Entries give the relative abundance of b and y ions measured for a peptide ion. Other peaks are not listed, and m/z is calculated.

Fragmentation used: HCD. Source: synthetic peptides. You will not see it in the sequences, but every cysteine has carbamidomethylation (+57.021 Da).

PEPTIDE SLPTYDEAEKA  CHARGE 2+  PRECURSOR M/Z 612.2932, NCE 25
201.123 7 b2
218.150 1 y2
298.176 1 b3
347.193 1 y3
399.224 1 b4
413.185 1 y7^2
418.230 1 y4
512.235 100 y9^2
547.272 1 y5
568.777 1 y10^2
662.299 1 y6
825.362 2 y7
926.410 2 y8
1006.436 1 b9
1023.463 10 y9

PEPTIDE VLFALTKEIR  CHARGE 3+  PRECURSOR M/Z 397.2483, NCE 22
175.119 1 y1
213.160 9 b2
273.174 1 y4^2
288.203 5 y2
323.698 1 y5^2
360.228 1 b3
380.240 6 y6^2
415.758 9 y7^2
417.246 2 y3
489.293 100 y8^2
545.341 3 y4
545.835 47 y9^2
646.388 6 y5
759.472 4 y6
830.509 3 y7
977.578 1 y8

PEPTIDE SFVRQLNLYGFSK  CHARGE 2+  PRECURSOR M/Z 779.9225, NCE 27
147.113 43 y1
234.145 100 y2
235.108 11 b2
381.213 33 y3
438.235 85 y4
479.777 12 b8^2
490.277 19 b4
589.819 22 b10^2
601.298 48 y5
662.872 11 y11^2
714.382 19 y6
731.420 17 b6
828.425 22 y7
845.463 23 b7
941.509 16 y8
958.547 63 b8
1069.568 15 y9
1121.610 96 b9
1178.632 76 b10
1325.700 84 b11
1412.732 34 b12

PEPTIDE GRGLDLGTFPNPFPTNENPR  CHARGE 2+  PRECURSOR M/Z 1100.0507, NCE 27
214.130 10 b2
272.172 11 y2
386.215 15 y3
499.262 100 b5
612.346 6 b6
770.416 4 b8
827.401 5 y7
917.484 7 b9
1071.522 15 y9
1071.540 15 y19^2
1128.580 9 b11
1282.617 13 y11
1372.701 6 b13
1587.755 4 y14
1700.839 42 y15
1813.887 8 b17

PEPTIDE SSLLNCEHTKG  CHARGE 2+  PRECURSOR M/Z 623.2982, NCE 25
288.155 43 b3
401.239 14 b4
442.241 13 y4
479.724 32 y8^2
536.266 53 y9^2
731.314 31 y6
845.357 100 y7
941.415 17 b8
958.441 83 y8
1042.462 15 b9

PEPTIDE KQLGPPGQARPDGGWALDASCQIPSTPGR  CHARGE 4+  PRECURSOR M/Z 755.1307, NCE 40
175.119 27 y1
257.161 5 b2
307.666 12 y6^2
329.193 20 y3
370.245 6 b3
427.266 4 b4
430.241 6 y4
517.273 15 y5
614.326 100 y6
623.339 5 b12^2
680.360 9 b14^2
727.410 13 y7
773.400 16 b15^2
808.918 21 b16^2
855.468 7 y8
865.460 8 b17^2
922.974 10 b18^2
1102.531 5 y10

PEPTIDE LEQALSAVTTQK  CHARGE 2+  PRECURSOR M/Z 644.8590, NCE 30
147.113 25 y1
243.134 69 b2
275.171 8 y2
371.193 47 b3
376.219 18 y3
442.230 35 b4
477.267 45 y4
523.796 9 y10^2
555.314 7 b5
576.335 23 y5
647.372 37 y6
713.383 5 b7
734.404 100 y7
847.488 67 y8
918.525 63 y9
1046.584 33 y10
1175.627 5 y11

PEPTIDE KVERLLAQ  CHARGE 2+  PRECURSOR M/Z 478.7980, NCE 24
147.076 100 y1
218.114 49 y2
228.171 6 b2
331.198 3 y3
357.213 4 b3
370.245 12 b6^2
405.763 38 b7^2
513.314 4 b4
600.383 5 y5
626.398 6 b5
729.425 53 y6
739.482 30 b6
810.520 59 b7
828.494 59 y7

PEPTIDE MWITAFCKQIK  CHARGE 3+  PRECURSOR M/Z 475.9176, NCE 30
147.113 46 y1
260.197 16 y2
318.127 42 b2
388.255 14 y3
412.228 30 y6^2
447.747 36 y7^2
498.271 95 y8^2
516.350 14 y4
554.813 100 y9^2
647.852 44 y10^2
676.381 31 y5
750.364 6 b6
823.449 53 y6
894.487 63 y7
995.534 94 y8

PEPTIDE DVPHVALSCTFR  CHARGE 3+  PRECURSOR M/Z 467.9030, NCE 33
175.119 53 y1
212.121 3 y3^2
215.103 41 b2
292.136 11 y4^2
322.187 38 y2
335.652 6 y5^2
423.235 91 y3
449.214 22 b4
545.777 39 y9^2
548.283 25 b5
583.266 72 y4
594.303 43 y10^2
619.320 49 b6
670.298 99 y5
732.404 18 b7
783.382 31 y6
854.419 100 y7
953.487 94 y8
1090.546 5 y9

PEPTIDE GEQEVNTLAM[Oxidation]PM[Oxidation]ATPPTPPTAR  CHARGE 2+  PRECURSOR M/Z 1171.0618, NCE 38
175.119 12 y1
187.071 15 b2
246.156 4 y2
315.130 20 b3
347.204 1 y3
444.173 18 b4
444.257 4 y4
541.309 62 y5
543.241 5 b5
642.357 3 y6
739.410 9 y7
758.332 3 b7
836.462 100 y8
937.510 12 y9
1008.547 8 y10
1252.635 11 y12
1399.671 1 y13

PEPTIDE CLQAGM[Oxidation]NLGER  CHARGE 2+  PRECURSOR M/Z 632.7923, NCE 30
175.119 15 y1
274.122 62 b2
304.162 3 y2
361.183 28 y3
402.181 50 b3
473.218 13 b4
474.267 7 y4
496.235 7 y9^2
552.777 2 y10^2
588.310 23 y5
735.345 8 y6
792.367 64 y7
863.404 100 y8
991.463 87 y9
1104.547 3 y10

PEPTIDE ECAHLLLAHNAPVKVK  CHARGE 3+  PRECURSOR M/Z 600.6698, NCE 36
147.113 100 y1
246.181 64 y2
290.081 23 b2
361.118 5 b3
374.276 26 y3
446.772 26 y8^2
473.345 4 y4
482.290 9 y9^2
498.177 36 b4
523.266 20 b9^2
538.832 5 y10^2
570.397 80 y5
580.287 36 b10^2
595.374 4 y11^2
611.261 47 b5
615.806 36 b11^2
641.434 45 y6
651.916 16 y12^2
664.332 3 b12^2
713.867 10 b13^2
720.446 11 y13^2
724.345 52 b6
755.477 62 y7
755.964 14 y14^2
837.429 36 b7
892.536 19 y8
908.466 58 b8
963.573 20 y9
1076.657 12 y10
1189.742 13 y11
1230.605 12 b11